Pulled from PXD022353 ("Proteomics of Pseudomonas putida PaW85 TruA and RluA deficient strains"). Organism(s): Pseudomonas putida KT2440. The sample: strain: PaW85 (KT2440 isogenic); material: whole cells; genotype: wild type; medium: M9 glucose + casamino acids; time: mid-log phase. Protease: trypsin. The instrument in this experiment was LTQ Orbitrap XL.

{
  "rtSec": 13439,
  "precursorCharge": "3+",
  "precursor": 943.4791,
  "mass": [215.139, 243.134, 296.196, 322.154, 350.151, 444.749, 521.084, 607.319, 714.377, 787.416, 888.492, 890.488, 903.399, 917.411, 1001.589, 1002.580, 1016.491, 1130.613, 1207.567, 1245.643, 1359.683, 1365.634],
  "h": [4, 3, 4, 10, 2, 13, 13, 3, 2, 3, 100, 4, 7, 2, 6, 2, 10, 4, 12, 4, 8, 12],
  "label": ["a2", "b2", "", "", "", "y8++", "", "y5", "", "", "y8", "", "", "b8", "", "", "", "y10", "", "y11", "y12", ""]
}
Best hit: LESQNC(cam)GKPLSAALNDEIPAIADVFR (good, 90%)
Modifications: carbamidomethylation on C6
Formula: C122H198N34O41S
Bonds covered: 7 of 25
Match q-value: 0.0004
Source protein: Medium chain aldehyde dehydrogenase (patD, Q88MT7)
Residues: 84-109
Precursor neutral mass: 2827.415 Da
Order taken from the database: L1-E2, S3-K8, P9-L14, E17-I18, P19-I21, A22-R26